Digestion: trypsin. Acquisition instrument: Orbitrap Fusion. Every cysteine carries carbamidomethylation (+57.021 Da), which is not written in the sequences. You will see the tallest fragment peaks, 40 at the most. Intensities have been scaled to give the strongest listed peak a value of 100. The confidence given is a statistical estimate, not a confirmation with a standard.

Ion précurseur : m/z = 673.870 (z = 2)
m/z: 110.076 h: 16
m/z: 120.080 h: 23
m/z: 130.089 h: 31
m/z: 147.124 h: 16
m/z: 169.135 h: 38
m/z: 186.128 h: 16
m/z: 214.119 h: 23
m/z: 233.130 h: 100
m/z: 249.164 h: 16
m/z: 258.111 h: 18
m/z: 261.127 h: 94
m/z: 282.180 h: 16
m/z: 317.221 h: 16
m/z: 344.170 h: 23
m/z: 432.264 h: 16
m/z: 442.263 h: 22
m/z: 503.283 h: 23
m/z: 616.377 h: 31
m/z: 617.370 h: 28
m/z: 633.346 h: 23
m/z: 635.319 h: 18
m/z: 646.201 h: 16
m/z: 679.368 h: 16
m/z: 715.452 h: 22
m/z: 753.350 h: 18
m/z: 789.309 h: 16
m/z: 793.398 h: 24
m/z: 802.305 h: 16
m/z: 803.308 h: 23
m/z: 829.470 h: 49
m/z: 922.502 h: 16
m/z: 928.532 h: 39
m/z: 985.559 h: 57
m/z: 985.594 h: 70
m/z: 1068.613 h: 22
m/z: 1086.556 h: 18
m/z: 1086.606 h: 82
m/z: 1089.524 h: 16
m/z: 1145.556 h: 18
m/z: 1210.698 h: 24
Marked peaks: y1-NH3 (130.09); int. VN (214.12); a2 (233.13); b2 (261.13); y3 (317.22); b3-H2O (344.17); y5 (503.28); y6 (616.38); y8 (829.47); y9 (928.53); y10 (985.56); y11-H2O (1068.61); y11 (1086.61)
Rank 1: M(+15.99)LTGVNVLADAVK
Probability: 99%
Alternatives: none
Mods: oxidation on M1; Elemental formula: C58H103N15O19S; Theoretical neutral mass: 1345.7275 Da; Cleavages seen: 7 of 12; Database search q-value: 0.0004; Neutral mass: 1345.725 Da; Order taken from the database: M1-L2, N6-V7, A9-D10, A11-K13